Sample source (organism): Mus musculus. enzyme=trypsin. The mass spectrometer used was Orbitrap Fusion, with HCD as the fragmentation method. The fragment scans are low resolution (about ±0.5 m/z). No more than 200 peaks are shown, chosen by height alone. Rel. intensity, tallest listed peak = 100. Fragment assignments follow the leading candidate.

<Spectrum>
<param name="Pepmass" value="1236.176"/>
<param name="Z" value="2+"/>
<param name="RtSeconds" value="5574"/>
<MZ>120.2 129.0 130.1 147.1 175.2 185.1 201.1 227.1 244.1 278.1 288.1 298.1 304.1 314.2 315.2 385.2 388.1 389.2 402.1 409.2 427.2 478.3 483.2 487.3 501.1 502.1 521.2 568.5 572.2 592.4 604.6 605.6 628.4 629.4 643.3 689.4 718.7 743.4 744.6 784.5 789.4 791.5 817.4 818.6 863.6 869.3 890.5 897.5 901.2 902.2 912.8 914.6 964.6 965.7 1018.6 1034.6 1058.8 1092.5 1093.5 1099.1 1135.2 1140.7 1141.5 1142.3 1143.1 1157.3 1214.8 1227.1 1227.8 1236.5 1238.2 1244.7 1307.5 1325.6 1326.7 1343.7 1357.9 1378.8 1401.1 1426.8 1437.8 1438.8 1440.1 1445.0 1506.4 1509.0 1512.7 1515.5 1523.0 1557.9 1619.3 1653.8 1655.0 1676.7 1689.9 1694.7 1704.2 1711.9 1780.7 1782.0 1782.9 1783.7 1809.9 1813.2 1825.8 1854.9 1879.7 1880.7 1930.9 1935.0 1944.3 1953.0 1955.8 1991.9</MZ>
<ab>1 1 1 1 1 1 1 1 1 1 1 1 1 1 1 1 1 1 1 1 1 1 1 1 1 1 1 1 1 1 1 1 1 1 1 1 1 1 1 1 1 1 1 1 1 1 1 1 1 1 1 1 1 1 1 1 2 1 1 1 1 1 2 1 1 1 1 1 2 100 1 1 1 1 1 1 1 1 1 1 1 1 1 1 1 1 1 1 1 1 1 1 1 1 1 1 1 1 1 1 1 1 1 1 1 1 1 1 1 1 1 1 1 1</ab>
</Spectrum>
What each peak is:
y1 175.2
y2 288.1
y6 689.4
y9 1034.6
y11 1244.7
y12 1357.9
y13 1445.0
y14 1557.9
y16++ 901.2
y17++ 965.7
y19++ 1058.8
b2 227.1
b8 914.6
b13 1437.8
y13-H2O 1426.8
b8-NH3 897.5
p-H2O++ 1227.1
imm F 120.2
Rank 1: LLEGEESRISLPLPTFSSLNLR
Assignment confidence: 99%
Elemental formula: C110H183N29O35 | Theoretical neutral mass: 2470.3431 Da | Bond coverage: 12 of 21 | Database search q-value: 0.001 | Protein match: Vimentin (Vim, P20152) | Taxon: Mus musculus | Measured neutral mass: 2470.337 Da | Stretches of unproven order: G4-E5, S7-R8, P12-L13, P14-F16, S17-N20